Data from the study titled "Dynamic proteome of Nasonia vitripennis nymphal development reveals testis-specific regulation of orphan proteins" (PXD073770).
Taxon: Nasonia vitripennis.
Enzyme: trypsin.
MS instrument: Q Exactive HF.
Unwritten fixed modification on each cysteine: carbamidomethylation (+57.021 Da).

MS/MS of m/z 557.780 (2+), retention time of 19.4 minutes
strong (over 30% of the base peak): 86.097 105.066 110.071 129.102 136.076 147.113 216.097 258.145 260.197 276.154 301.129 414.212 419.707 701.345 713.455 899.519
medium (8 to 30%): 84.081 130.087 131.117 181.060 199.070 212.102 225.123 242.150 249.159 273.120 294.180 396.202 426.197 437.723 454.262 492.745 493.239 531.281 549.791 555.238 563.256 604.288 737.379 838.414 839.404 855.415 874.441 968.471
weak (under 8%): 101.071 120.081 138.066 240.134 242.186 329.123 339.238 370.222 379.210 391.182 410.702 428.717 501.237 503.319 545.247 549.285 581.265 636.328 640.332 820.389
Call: IYHPNVDEK
Match confidence: 99%
Theoretical neutral mass: 1113.5455 Da | Matched intensity: 56% | Cleavages seen: 7 of 8 | Source protein: Ubiquitin-conjugating enzyme E2-18 kDa (100115066, A0A7M7HHA7) | Protein positions: 74-82 | Protein's organism: Nasonia vitripennis | Precursor neutral mass: 1113.545 Da | Order taken from the database: N5-V6
Peak labels: 701.345 (y(6)); 110.071 (Imm-H); 414.212 (b(3)); 86.097 (Imm-L/I); 147.113 (y(1)); 129.102 (y(1)-H2O); 136.076 (Imm-Y); 258.145 (y(2)-H2O); 276.154 (y(2)); 419.707 (y(7)²⁺); 301.129 (internal YH); 130.087 (y(1)-NH3); 249.159 (a(2)); 84.081 (Imm-K-NH3); 839.404 (b(7)); 426.197 (internal PNVD); 838.414 (y(7)); 604.288 (y(5)); 396.202 (b(3)-H2O); 555.238 (internal PNVDE); 212.102 (internal PN); 501.237 (y(8)²⁺); 820.389 (y(7)-H2O); 391.182 (y(3)); 410.702 (y(7)-H2O²⁺)
Likely also present: SQGEPIKDLK (2+), giving 216.097 (b(2)); 260.197 (y(2)); 273.120 (b(3)); 503.319 (y(4)); 713.455 (y(6)); 855.415 (b(8)); 899.519 (y(8))